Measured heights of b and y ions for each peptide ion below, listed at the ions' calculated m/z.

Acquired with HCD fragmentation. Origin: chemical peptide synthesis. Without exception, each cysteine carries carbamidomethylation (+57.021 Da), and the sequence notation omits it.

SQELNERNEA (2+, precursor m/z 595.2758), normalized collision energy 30
216.098 (0.840) b2
345.140 (0.370) b3
458.225 (0.060) b4
489.242 (0.070) y4
618.284 (0.170) y5
732.327 (0.500) y6
845.411 (0.470) y7
857.411 (0.070) b7
974.454 (1.000) y8

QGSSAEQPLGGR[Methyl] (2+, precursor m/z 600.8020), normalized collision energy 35
186.087 (0.040) b2
189.135 (0.150) y1
246.156 (0.070) y2
303.178 (0.190) y3
513.314 (1.000) y5
641.373 (0.320) y6
770.416 (0.350) y7
841.453 (0.210) y8
928.485 (0.210) y9
1015.517 (0.180) y10
1072.538 (0.060) y11

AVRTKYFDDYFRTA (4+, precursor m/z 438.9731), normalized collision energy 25
171.113 (0.020) b2
191.103 (0.030) y2
247.640 (0.070) y4(2+)
327.214 (0.030) b3
327.843 (0.020) b8(3+)
329.171 (0.030) y5(2+)
347.204 (0.490) y3
360.214 (0.020) b6(2+)
366.186 (0.030) b9(3+)
428.262 (0.020) b4
433.748 (0.080) b7(2+)
491.261 (0.210) b8(2+)
494.272 (1.000) y4
521.597 (0.040) b12(3+)
548.775 (0.930) b9(2+)
556.357 (0.040) b5
630.306 (0.060) b10(2+)
657.336 (0.070) y5
719.420 (0.020) b6
866.488 (0.010) b7

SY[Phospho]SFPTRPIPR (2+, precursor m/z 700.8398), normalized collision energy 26
175.119 (0.090) y1
272.172 (0.490) y2
319.708 (0.010) y5(2+)
331.069 (0.050) b2
418.101 (0.060) b3
418.759 (1.000) y7(2+)
482.309 (0.260) y4
492.293 (0.210) y8(2+)
535.809 (0.330) y9(2+)
565.169 (0.070) b4
638.410 (0.050) y5
657.324 (0.020) y10(2+)
836.510 (0.090) y7
919.371 (0.170) b7
1129.508 (0.450) b9
1226.561 (0.040) b10

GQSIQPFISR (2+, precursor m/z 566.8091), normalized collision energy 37
175.119 (0.110) y1
186.087 (0.340) b2
262.151 (0.110) y2
273.119 (0.190) b3
310.182 (0.020) y5(2+)
374.211 (0.020) y6(2+)
375.235 (0.050) y3
386.203 (0.010) b4
522.303 (0.060) y4
619.356 (1.000) y5
747.415 (0.370) y6
860.499 (0.160) y7
947.531 (0.410) y8

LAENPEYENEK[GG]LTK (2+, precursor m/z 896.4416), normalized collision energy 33
147.113 (0.120) y1
185.128 (0.610) b2
248.160 (0.220) y2
314.171 (0.210) b3
361.245 (0.130) y3
428.214 (0.150) b4
525.267 (0.040) b5
603.382 (0.250) y4
682.838 (0.510) y10(2+)
732.425 (0.140) y5
739.860 (0.070) y11(2+)
846.468 (0.270) y6
975.511 (0.400) y7
1138.574 (0.530) y8
1267.616 (0.230) y9
1364.669 (1.000) y10
1478.712 (0.080) y11

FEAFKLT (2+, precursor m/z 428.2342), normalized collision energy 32
120.066 (0.320) y1
233.150 (0.090) y2
254.660 (0.030) y4(2+)
277.118 (1.000) b2
348.155 (0.400) b3
361.245 (0.680) y3
495.224 (0.030) b4
508.313 (0.210) y4
579.350 (0.410) y5
708.393 (0.200) y6
736.403 (0.050) b6

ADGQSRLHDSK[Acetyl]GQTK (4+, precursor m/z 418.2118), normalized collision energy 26
147.113 (0.040) y1
187.071 (0.100) b2
248.160 (0.030) y2
433.241 (0.070) y4
471.736 (0.030) y8(2+)
476.251 (0.030) y12(3+)
495.259 (0.740) y13(3+)
533.601 (1.000) y14(3+)
603.346 (0.050) y5
606.328 (0.020) y10(2+)
619.300 (0.020) b11(2+)
649.844 (0.180) y11(2+)
690.378 (0.110) y6
713.873 (0.020) y12(2+)
805.405 (0.110) y7

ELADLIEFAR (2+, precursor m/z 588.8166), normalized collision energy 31
175.119 (0.090) y1
243.134 (0.360) b2
246.156 (0.100) y2
314.171 (0.040) b3
318.179 (0.020) y5(2+)
374.721 (0.030) y6(2+)
393.224 (0.280) y3
429.198 (0.110) b4
522.267 (0.990) y4
542.282 (0.070) b5
635.351 (1.000) y5
655.366 (0.010) b6
748.435 (0.460) y6
863.462 (0.550) y7
934.499 (0.880) y8
1047.583 (0.020) y9

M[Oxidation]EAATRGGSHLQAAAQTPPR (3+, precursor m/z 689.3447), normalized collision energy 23
369.224 (0.333) y3
470.272 (0.222) y4
507.725 (0.444) b10(2+)
564.267 (0.889) b11(2+)
598.331 (0.222) y5
628.296 (0.889) b12(2+)
663.815 (1.000) b13(2+)
669.368 (0.444) y6
699.333 (0.556) b14(2+)
734.852 (0.444) b15(2+)
740.405 (0.444) y7
798.881 (0.222) b16(2+)
811.442 (0.556) y8
849.405 (0.444) b17(2+)
939.501 (0.667) y9

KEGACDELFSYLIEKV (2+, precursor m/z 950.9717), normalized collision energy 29
118.086 (0.042) y1
246.181 (1.000) y2
258.145 (0.319) b2
315.166 (0.056) b3
375.224 (0.791) y3
386.203 (0.125) b4
488.308 (0.333) y4
546.234 (0.083) b5
601.392 (0.181) y5
650.779 (0.208) b11(2+)
661.261 (0.250) b6
707.321 (0.236) b12(2+)
790.304 (0.083) b7
828.385 (0.097) b14(2+)
851.487 (0.236) y7
892.432 (0.083) b15(2+)
903.388 (0.222) b8
998.556 (0.139) y8
1050.456 (0.278) b9
1111.640 (0.069) y9
1137.488 (0.250) b10
1240.682 (0.097) y10
1300.551 (0.305) b11
1355.709 (0.069) y11
1413.635 (0.361) b12
1526.720 (0.208) b13

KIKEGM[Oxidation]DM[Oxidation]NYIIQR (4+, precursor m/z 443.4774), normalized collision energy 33
175.119 (0.240) y1
208.634 (0.030) y3(2+)
242.186 (0.040) b2
303.178 (0.210) y2
370.281 (0.010) b3
409.707 (0.080) b7(2+)
416.262 (1.000) y3
483.225 (0.050) b8(2+)
529.346 (0.330) y4
540.247 (0.270) b9(2+)
608.278 (0.040) y9(2+)
621.778 (0.040) b10(2+)
692.409 (0.010) y5
818.408 (0.010) b7